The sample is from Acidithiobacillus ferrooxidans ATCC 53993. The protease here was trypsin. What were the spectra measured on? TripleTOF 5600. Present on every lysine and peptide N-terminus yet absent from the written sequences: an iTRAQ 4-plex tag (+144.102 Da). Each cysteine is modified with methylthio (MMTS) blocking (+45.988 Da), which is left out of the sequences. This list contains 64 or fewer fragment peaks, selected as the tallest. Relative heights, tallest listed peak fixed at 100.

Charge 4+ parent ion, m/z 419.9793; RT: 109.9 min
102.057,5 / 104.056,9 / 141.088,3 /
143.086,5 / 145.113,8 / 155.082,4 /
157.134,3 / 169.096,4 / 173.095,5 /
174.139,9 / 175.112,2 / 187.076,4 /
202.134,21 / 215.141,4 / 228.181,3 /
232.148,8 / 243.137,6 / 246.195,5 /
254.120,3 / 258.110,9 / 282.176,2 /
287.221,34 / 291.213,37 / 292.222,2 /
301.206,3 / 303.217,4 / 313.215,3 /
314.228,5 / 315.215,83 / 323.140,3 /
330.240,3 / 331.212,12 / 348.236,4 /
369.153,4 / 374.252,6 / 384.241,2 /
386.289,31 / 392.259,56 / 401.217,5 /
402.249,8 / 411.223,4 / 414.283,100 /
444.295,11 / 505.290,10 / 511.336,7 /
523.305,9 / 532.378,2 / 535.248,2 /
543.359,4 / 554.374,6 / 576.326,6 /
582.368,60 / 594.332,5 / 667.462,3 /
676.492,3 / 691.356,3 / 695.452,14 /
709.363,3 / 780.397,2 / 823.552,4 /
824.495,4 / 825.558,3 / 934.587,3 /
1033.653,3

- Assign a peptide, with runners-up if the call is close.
  GLVPAVEAADAM(ox)TK
Probability correct: 0.85
Runners-up: GLVP(ox)AVEAADAMTK (prob. 0.10)

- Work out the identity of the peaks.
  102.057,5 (n/a) / 104.056,9 (n/a) / 141.088,3 (n/a) /
143.086,5 (n/a) / 145.113,8 (n/a) / 155.082,4 (n/a) /
157.134,3 (n/a) / 169.096,4 (PA internal) / 173.095,5 (n/a) /
174.139,9 (n/a) / 175.112,2 (n/a) / 187.076,4 (n/a) /
202.134,21 (b1) / 215.141,4 (n/a) / 228.181,3 (n/a) /
232.148,8 (n/a) / 243.137,6 (n/a) / 246.195,5 (n/a) /
254.120,3 (n/a) / 258.110,9 (AAD internal) / 282.176,2 (n/a) /
287.221,34 (a2) / 291.213,37 (y1) / 292.222,2 (n/a) /
301.206,3 (n/a) / 303.217,4 (n/a) / 313.215,3 (n/a) /
314.228,5 (n/a) / 315.215,83 (b2) / 323.140,3 (n/a) /
330.240,3 (n/a) / 331.212,12 (n/a) / 348.236,4 (n/a) /
369.153,4 (n/a) / 374.252,6 (y2-H2O) / 384.241,2 (n/a) /
386.289,31 (a3) / 392.259,56 (y2) / 401.217,5 (n/a) /
402.249,8 (n/a) / 411.223,4 (n/a) / 414.283,100 (b3) /
444.295,11 (n/a) / 505.290,10 (n/a) / 511.336,7 (b4) /
523.305,9 (n/a) / 532.378,2 (n/a) / 535.248,2 (n/a) /
543.359,4 (n/a) / 554.374,6 (a5) / 576.326,6 (n/a) /
582.368,60 (b5) / 594.332,5 (n/a) / 667.462,3 (n/a) /
676.492,3 (n/a) / 691.356,3 (n/a) / 695.452,14 (n/a) /
709.363,3 (n/a) / 780.397,2 (n/a) / 823.552,4 (n/a) /
824.495,4 (n/a) / 825.558,3 (n/a) / 934.587,3 (n/a) /
1033.653,3 (n/a)

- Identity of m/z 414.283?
  Ion: b3. m/z: 414.283. Corresponds to the first 3 residues (GLV), charge 1+.

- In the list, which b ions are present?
  b1, b2, b3, b4 and b5.